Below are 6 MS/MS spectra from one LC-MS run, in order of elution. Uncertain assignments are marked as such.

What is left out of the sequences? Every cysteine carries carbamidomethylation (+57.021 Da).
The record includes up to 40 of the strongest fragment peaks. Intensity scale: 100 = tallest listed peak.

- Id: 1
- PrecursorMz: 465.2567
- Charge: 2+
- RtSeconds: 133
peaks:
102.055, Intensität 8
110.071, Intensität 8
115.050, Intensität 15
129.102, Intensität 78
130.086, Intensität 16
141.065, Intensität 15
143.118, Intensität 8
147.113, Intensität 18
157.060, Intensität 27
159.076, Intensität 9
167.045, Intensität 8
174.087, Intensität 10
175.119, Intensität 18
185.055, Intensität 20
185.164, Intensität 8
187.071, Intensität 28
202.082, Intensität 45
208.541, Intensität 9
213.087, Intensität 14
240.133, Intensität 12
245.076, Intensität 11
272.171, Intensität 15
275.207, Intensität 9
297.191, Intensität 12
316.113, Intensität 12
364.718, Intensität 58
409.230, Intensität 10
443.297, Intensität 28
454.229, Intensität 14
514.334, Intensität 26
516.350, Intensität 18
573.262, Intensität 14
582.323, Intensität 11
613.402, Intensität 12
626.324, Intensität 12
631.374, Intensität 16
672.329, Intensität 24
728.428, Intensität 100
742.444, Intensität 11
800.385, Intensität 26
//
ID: SNPDLQKK (highly likely)
Formula: C39H68N12O14 | Bonds covered: 5 of 7 | Protein: Kelch-like protein 41 (KLHL41, O60662) | Protein's organism: Homo sapiens | Neutral mass: 928.499 Da
Labelled peaks: 129.102: y1-H2O | 130.086: y1-NH3 | 147.113: y1 | 174.087: a2 | 185.055: b2-NH3 | 202.082: b2 | 275.207: y2 | 364.718: y6²⁺ | 454.229: PDLQ internal | 516.350: y4 | 582.323: PDLQK internal | 631.374: y5 | 728.428: y6

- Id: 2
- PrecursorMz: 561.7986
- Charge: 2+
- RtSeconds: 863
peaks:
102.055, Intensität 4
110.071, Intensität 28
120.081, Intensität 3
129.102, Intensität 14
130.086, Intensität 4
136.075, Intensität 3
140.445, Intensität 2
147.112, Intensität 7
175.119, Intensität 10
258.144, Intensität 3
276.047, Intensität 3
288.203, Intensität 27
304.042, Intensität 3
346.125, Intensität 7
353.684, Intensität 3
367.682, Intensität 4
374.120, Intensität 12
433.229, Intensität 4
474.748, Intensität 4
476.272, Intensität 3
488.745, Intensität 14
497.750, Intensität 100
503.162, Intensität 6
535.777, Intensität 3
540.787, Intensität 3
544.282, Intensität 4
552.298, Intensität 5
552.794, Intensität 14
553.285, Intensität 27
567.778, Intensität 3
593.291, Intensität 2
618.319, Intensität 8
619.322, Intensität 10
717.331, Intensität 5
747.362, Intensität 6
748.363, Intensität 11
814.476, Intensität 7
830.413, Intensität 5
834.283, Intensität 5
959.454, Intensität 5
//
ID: [+42.0106]-SYRRELEK (more likely than not)
Neutral mass: 1121.583 Da
Labelled peaks: 102.055: a1 | 129.102: y1-H2O | 130.086: y1-NH3 | 136.075: imm. Y | 147.112: y1 | 258.144: y2-H2O | 367.682: b5²⁺ | 476.272: YRR internal | 488.745: b7²⁺ | 552.794: prec-H2O²⁺ | 553.285: prec-NH3²⁺ | 717.331: b5-NH3 | 830.413: b6-NH3 | 959.454: b7-NH3

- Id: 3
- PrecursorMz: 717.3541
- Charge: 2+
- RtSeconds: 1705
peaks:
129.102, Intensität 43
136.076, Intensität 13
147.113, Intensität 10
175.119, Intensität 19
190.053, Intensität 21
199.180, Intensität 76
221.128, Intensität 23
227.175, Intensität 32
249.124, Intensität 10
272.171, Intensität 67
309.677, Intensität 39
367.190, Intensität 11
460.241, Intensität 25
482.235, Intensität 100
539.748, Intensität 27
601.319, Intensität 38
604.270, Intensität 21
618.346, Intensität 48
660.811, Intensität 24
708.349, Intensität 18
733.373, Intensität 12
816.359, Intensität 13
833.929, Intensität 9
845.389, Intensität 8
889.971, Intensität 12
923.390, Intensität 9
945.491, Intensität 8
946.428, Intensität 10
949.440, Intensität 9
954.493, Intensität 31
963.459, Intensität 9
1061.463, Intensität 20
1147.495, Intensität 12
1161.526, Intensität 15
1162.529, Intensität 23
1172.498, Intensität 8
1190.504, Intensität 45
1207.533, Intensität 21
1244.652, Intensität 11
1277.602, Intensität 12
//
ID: no confident match
Neutral mass: 1432.694 Da

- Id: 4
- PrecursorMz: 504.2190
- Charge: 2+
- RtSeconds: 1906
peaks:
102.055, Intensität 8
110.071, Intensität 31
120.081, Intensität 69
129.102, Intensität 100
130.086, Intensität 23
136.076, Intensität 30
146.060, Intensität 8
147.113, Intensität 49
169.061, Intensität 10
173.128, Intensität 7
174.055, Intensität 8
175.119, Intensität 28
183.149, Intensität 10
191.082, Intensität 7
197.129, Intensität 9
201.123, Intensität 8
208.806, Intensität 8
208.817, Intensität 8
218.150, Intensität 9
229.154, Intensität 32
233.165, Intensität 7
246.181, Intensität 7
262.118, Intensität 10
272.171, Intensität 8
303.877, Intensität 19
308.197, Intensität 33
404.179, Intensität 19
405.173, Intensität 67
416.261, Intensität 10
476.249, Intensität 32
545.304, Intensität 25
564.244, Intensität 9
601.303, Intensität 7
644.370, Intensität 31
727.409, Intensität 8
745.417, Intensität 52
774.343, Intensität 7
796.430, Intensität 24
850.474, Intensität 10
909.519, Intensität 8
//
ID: none found
Neutral mass: 1006.423 Da

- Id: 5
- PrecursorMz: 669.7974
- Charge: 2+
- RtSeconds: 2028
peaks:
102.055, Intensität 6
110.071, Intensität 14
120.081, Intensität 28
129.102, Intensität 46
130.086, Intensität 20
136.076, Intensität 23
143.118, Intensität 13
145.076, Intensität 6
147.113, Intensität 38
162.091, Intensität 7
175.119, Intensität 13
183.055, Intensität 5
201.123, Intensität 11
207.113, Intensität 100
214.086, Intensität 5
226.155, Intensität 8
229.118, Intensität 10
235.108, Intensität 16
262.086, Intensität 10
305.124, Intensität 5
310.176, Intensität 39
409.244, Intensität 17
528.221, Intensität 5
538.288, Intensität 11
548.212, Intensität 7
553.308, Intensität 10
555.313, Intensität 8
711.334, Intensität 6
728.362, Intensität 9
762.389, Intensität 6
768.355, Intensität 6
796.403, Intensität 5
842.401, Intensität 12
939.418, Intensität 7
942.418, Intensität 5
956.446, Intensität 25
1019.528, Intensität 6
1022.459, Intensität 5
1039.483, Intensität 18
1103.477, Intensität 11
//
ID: unidentified
Neutral mass: 1337.580 Da

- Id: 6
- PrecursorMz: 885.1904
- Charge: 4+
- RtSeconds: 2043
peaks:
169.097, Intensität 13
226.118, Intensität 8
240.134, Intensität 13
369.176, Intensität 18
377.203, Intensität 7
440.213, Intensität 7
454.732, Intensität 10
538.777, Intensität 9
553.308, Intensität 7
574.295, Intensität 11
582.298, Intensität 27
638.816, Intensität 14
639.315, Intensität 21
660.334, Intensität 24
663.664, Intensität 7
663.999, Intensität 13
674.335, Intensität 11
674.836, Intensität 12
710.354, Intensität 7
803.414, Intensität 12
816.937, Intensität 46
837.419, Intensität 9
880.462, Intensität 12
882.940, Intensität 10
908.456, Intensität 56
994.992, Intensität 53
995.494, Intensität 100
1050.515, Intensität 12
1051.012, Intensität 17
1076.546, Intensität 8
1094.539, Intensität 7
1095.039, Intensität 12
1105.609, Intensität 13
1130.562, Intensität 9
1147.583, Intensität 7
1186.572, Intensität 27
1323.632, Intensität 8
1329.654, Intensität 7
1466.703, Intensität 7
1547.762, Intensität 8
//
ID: no reliable match
Neutral mass: 3536.732 Da

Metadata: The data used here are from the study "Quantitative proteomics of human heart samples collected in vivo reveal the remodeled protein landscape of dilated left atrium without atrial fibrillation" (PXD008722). The biological source of the sample is Homo sapiens. Sample details: material: right atrium biopsy; clinical group: mitral valve regurgitation; fraction: 2. Enzyme: trypsin. Precursors were fragmented using HCD; instrument: Q Exactive.